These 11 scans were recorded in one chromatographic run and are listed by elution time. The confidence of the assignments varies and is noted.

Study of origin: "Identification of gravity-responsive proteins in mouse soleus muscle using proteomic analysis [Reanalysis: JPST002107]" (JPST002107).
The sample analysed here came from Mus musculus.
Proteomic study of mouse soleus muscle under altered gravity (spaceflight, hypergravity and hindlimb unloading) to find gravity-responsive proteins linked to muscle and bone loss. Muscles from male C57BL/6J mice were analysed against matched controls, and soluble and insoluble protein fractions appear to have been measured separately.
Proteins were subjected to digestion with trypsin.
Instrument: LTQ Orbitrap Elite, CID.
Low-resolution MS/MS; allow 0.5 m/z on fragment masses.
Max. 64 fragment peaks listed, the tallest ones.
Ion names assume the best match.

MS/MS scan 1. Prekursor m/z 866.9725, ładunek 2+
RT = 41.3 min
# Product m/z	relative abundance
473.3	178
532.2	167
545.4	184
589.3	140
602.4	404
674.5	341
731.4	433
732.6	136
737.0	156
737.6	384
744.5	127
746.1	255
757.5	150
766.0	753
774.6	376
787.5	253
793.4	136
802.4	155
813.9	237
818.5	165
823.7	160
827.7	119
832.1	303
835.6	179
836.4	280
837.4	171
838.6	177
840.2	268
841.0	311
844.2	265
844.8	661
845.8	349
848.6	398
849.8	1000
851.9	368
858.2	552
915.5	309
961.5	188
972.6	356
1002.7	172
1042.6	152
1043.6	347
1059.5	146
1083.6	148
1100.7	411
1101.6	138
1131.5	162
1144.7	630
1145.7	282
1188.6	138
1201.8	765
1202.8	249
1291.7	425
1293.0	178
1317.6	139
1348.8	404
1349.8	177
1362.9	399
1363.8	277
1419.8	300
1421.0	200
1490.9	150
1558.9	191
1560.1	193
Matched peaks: -
Call: no confident match
Precursor neutral mass: 1731.930 Da

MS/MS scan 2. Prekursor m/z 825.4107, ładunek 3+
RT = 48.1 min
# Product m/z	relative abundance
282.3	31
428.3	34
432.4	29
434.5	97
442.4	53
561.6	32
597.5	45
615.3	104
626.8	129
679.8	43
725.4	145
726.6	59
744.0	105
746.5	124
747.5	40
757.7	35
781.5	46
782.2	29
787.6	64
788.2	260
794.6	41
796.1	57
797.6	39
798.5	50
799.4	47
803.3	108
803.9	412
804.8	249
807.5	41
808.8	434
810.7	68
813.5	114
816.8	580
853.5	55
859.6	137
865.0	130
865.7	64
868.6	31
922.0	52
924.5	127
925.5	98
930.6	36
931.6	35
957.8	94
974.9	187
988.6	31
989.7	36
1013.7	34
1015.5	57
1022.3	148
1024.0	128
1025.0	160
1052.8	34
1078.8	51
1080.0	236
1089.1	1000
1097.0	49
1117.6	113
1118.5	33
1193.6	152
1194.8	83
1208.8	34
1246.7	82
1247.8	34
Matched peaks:
b2-NH3	282.3
b3	428.3
y4	432.4
b12++	744.0
y7	746.5
y7 M+1	747.5
y14++	781.5
b13++	808.8
y8	859.6
b14++	865.0
b15++	922.0
b16++	957.8
y17++	974.9
y9	988.6
b17++	1022.3
y18++	1024.0
b18++	1078.8
y10	1117.6
y10 M+1	1118.5
y11	1246.7
y11 M+1	1247.8
Call: [Carbamidomethyl]-IKEVTERAEDEEEINAELTAK
Estimated confidence: 0.55
Runners-up: IK[Carbamidomethyl]EVTERAEDEEEINAELTAK (0.15); another sequence or form (0.30)
The site of the modification is ambiguous.
Precursor neutral mass: 2473.210 Da

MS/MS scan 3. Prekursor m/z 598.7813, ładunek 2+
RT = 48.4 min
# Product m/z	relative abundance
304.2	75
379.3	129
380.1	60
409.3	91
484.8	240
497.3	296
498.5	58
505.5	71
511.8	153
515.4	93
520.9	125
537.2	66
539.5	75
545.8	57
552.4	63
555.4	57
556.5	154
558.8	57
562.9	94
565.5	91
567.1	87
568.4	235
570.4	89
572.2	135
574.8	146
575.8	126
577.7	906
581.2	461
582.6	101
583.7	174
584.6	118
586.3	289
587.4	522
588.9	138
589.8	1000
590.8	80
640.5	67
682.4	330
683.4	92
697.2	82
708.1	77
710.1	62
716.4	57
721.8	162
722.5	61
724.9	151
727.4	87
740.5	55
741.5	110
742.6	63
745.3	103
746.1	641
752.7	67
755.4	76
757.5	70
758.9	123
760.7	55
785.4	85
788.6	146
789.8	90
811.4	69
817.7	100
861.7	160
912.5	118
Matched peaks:
y3	409.3
b4-H2O	497.3
b4-H2O M+1	498.5
b4	515.4
y9++	520.9
precursor-H2O++	589.8
y6	682.4
y6 M+1	683.4
b7	788.6
y7	811.4
y8	912.5
Call: [Carbamyl]-LQTESGEFSR
Estimated confidence: 0.90
Mods: carbamylation on the N-terminus; Matched intensity: 24%; Bonds covered: 5 of 9; Species: Mus musculus; Precursor neutral mass: 1195.548 Da

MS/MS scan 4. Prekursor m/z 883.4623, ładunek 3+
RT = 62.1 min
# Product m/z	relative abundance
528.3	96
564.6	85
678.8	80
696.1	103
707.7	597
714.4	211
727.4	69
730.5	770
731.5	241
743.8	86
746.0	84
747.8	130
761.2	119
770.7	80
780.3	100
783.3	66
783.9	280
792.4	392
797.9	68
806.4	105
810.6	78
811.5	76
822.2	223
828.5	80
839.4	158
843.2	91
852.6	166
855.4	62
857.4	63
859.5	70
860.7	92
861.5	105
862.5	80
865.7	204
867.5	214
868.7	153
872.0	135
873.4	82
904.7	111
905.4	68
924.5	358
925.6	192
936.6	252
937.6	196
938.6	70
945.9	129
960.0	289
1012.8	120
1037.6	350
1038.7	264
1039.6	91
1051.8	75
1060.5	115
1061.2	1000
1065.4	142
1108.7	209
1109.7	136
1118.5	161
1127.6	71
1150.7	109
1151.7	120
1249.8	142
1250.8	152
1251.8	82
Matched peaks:
b5	528.3
b14++	678.8
y23+++	707.7
b15++	714.4
y8	730.5
y8 M+1	731.5
y9	867.5
y10	924.5
y10 M+1	925.6
b20++ or y21-H2O++	960.0
y22++	1012.8
y11	1037.6
y11 M+1	1038.7
y23++	1061.2
b22++	1065.4
y12	1108.7
y12 M+1	1109.7
Call: ALDLDPSKTN[Deamidated]VSGGAIALGHPLGGSGSR
Estimated confidence: 0.65
Runners-up: another sequence or form (0.35)
Precursor neutral mass: 2647.365 Da

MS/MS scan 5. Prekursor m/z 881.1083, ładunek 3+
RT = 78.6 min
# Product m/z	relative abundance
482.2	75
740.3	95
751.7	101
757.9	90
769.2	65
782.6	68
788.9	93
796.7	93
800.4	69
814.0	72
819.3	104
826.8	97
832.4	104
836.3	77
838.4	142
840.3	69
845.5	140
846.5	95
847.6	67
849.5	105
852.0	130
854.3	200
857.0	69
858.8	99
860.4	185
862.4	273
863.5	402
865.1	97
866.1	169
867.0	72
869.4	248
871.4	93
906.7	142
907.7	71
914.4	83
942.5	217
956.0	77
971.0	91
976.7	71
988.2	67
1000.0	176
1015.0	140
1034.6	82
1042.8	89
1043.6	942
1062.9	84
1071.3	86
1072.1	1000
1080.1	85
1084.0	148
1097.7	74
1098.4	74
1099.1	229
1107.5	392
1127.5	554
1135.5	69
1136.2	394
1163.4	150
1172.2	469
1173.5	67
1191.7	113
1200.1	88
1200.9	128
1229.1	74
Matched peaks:
b5-NH3	482.2
b8-H2O or y13++	740.3
y21+++	757.9
y8-H2O	860.4
b10-NH3 or y15-H2O++	869.4
y17++	942.5
b18++	956.0
y18++	1000.0
y19++	1043.6
y20++	1072.1
y21++	1136.2
y22++	1200.9
Call: AGLEQGSDAGYLAESQK[Carboxymethyl]FGELALTK
Estimated confidence: 0.35
Runners-up: another sequence or form (0.65)
Precursor neutral mass: 2640.303 Da

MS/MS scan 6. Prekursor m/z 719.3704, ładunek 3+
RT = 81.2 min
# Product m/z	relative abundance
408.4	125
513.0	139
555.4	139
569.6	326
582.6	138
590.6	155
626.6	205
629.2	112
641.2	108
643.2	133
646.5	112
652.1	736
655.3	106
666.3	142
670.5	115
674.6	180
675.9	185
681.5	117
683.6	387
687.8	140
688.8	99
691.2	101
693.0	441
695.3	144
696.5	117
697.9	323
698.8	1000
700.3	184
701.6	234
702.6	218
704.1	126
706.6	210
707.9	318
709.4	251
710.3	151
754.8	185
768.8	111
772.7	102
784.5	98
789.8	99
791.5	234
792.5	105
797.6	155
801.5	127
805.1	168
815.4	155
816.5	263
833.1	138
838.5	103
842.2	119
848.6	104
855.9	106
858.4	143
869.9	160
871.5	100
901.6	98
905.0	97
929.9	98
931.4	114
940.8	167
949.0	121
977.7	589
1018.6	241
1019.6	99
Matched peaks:
b10++	569.6
y12++	652.1
b12++	683.6
b14++	784.5
y7	791.5
y7 M+1	792.5
y9	1018.6
y9 M+1	1019.6
Call: LNK[Carboxymethyl]DDPIGNINLAMEIAEK
Estimated confidence: 0.30
Runners-up: another sequence or form (0.70)
Precursor neutral mass: 2155.089 Da

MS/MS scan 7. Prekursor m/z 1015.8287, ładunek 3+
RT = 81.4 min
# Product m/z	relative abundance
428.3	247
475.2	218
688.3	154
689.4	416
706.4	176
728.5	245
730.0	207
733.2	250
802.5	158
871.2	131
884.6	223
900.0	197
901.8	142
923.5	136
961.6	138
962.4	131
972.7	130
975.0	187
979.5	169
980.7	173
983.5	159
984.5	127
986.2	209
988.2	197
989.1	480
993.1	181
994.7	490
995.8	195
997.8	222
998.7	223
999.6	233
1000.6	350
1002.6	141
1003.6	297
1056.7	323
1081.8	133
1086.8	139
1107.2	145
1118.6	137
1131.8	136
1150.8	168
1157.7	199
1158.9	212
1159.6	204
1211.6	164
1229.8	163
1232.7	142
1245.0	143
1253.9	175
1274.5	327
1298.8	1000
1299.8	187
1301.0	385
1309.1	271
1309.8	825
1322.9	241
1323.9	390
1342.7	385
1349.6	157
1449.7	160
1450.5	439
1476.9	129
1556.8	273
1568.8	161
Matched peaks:
y4 or b4	428.3
y14++	688.3
y7	728.5
b15++	871.2
y9	884.6
b8	961.6
b17-H2O++	986.2
y10	999.6
y11	1056.7
y12	1157.7
b10	1211.6
y23++	1245.0
a11	1298.8
y24++ or b24++	1309.1
b27++	1449.7
y15	1476.9
b13	1568.8
Call: SKIVEYLQSYDEITAM[Oxidation]TGDGVNDAPALK via the M+1 peak
Estimated confidence: 0.75
Runners-up: SKIVEYLQ[Deamidated]SYDEITAM[Oxidation]TGDGVNDAPALK (0.10); another sequence or form (0.15)
Either deamidation, or the instrument picked a heavier isotope.
Species: Mus musculus; Precursor neutral mass: 3044.464 Da (M+1 peak)

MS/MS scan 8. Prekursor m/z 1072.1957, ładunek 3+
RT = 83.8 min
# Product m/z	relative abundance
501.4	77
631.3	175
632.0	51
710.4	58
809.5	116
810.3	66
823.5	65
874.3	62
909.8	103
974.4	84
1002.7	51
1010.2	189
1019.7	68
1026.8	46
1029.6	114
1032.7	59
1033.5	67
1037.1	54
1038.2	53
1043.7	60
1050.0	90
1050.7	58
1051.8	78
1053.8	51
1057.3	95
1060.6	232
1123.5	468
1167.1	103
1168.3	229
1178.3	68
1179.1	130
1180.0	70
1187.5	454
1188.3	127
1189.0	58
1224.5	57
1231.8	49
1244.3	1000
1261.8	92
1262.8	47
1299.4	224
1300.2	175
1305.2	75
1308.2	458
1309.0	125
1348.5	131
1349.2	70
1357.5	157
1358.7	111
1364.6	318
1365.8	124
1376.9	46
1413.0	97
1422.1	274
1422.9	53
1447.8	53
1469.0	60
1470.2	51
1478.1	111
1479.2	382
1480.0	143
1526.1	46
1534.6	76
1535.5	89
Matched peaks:
y4	501.4
y10++	631.3
y14++	809.5
b7-H2O	823.5
y16++	909.8
y17++	974.4
y27+++	1029.6
y8-H2O	1043.7
b9-H2O	1050.7
y20++	1123.5
y21++	1187.5
y22++	1244.3
y10	1261.8
y10 M+1	1262.8
y23++	1308.2
b24++	1357.5
y24++	1364.6
y25++ or b25++	1422.1
y12	1447.8
b26++	1478.1
y26++	1479.2
Call: EKNDLQLQVQ[Deamidated]AEAEGLADAEERC[Carbamidomethyl]DQLIK
Estimated confidence: 0.20
Runners-up: EKNDLQLQ[Deamidated]VQAEAEGLADAEERC[Carbamidomethyl]DQLIK (0.05); another sequence or form (0.75)
The site of the modification is ambiguous.
Precursor neutral mass: 3213.565 Da

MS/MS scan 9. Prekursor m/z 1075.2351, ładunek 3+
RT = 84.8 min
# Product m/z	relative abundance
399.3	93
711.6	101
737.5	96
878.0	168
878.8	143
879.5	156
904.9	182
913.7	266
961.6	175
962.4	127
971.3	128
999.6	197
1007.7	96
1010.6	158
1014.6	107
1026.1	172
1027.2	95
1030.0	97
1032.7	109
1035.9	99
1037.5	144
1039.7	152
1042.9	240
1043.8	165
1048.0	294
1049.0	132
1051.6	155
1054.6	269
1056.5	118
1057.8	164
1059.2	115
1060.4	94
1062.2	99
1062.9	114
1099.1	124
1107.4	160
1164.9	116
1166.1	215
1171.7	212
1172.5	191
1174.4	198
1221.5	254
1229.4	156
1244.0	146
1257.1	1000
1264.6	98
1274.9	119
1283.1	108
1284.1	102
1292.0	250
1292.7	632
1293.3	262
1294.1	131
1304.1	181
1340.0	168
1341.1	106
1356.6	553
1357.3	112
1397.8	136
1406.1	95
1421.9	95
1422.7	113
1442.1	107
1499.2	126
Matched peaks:
y16++	878.0
y17++	913.7
y18++	971.3
b10	1010.6
y19++	1014.6
y20++	1042.9
y21++	1107.4
y11	1221.5
y24++	1257.1
y25++	1292.7
b26++	1340.0
y26++	1356.6
y27++	1406.1
y28++	1442.1
y29++	1499.2
Call: IIDAVKAGLEQ[Deamidated]GSDAGYLAESQKFGELALTK
Estimated confidence: 0.60
Runners-up: IIDAVKAGLEQGSDAGYLAESQKFGELALTK via the M+1 peak (0.15); IIDAVKAGLEQGSDAGYLAESQ[Deamidated]KFGELALTK (0.05); another sequence or form (0.20)
Precursor neutral mass: 3222.683 Da

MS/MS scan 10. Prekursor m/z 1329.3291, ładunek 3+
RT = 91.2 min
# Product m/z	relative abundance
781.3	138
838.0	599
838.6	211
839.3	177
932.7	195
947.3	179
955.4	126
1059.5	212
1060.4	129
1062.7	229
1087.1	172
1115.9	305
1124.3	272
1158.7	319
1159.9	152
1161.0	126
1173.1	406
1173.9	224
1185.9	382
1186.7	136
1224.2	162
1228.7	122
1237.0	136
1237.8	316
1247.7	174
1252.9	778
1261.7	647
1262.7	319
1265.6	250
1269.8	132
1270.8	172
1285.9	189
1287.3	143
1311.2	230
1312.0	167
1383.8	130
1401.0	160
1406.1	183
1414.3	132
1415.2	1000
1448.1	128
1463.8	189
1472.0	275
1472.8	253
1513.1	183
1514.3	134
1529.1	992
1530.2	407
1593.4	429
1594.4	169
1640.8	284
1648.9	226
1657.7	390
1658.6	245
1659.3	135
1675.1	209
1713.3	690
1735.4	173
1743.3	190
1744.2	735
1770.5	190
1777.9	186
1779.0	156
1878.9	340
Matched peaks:
y14++	838.0
y7	932.7
y18++	1059.5
y27+++	1062.7
b10	1158.7
y20++	1173.1
y30+++	1185.9
y10	1261.7
y10 M+1	1262.7
b22++	1269.8
y24++	1414.3
y25++	1472.0
y26++	1529.1
b14	1640.8
y28++	1657.7
y14	1675.1
b30++	1743.3
y30++	1777.9
Call: MVSLLQEKNDLQLQVQAEQDNLADAEERC[Carbamidomethyl]DQLIK via the M+1 peak
Estimated confidence: 0.80
Runners-up: MVSLLQEKN[Deamidated]DLQLQVQAEQDNLADAEERC[Carbamidomethyl]DQLIK (0.05); another sequence or form (0.15)
Species: Mus musculus; Precursor neutral mass: 3984.965 Da (M+1 peak)

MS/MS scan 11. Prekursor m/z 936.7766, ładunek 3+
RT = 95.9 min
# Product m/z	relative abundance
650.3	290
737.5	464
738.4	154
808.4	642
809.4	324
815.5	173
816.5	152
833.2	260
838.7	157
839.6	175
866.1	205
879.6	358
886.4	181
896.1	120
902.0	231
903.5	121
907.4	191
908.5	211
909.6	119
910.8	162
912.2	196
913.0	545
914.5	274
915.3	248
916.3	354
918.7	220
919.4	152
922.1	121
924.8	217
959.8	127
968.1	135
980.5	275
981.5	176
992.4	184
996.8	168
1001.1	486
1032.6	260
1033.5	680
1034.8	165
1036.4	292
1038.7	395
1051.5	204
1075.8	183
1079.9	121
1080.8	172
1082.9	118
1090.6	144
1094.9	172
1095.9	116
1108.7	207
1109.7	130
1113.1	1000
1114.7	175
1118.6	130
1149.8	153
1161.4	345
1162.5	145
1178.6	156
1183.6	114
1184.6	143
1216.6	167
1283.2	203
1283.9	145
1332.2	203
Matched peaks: -
Call: unknown
Precursor neutral mass: 2807.308 Da